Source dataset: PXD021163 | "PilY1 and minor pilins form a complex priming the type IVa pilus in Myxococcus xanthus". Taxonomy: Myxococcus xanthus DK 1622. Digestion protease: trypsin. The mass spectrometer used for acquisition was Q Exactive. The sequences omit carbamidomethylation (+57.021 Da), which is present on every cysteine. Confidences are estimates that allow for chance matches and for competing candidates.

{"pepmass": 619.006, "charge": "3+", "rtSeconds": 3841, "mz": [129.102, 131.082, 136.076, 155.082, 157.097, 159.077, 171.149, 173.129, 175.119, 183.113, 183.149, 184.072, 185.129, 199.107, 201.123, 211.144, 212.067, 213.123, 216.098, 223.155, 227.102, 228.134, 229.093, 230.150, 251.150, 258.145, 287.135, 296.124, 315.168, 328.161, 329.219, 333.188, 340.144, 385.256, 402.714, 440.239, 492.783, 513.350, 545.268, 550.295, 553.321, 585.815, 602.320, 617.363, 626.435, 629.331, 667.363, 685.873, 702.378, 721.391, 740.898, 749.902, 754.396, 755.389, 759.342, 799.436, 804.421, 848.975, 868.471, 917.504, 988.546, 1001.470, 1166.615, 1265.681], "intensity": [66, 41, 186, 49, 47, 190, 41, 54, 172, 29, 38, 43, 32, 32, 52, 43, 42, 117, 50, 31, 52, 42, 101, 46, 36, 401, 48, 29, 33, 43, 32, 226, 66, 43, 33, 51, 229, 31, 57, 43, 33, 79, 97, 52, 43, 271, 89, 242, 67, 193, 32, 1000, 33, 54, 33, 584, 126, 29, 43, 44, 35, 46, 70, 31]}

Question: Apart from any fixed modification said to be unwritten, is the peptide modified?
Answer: None.

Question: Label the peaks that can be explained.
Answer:
ion	m/z
internal GV-CO	129.102
a2	131.082
internal GV	157.097
b2	159.077
internal LS-CO	173.129
y1	175.119
internal LS-H2O	183.113
internal AL	185.129
internal LS	201.123
y4-NH3 2+	216.098
internal VGA	228.134
a3	230.150
b3	258.145
y3	333.188
y9 2+	492.783
y5	545.268
y10 2+	550.295
y11 2+	585.815
y12 2+	629.331
y13 2+	685.873
y14 2+	721.391
y15-H2O 2+	740.898
y15 2+	749.902
y7-H2O	754.396
y16 2+	799.436
y17 2+	848.975
y8-NH3	868.471

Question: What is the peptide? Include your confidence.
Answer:
1) TGVVGALSADVLARPDASR | very strong, 99%

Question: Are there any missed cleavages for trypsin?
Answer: Zero missed sites.

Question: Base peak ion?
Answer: The peak at m/z 749.902 is the ion y15 2+, which here means the last 15 residues (GALSADVLARPDASR), charge 2+.

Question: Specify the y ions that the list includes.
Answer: y1, y3, y5, y9, y10, y11, y12, y13, y14, y15, y16 and y17.

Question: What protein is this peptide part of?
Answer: Ornithine cyclodeaminase/mu-crystallin family protein (MXAN_7058, Q1CWQ2), residues 109 to 127.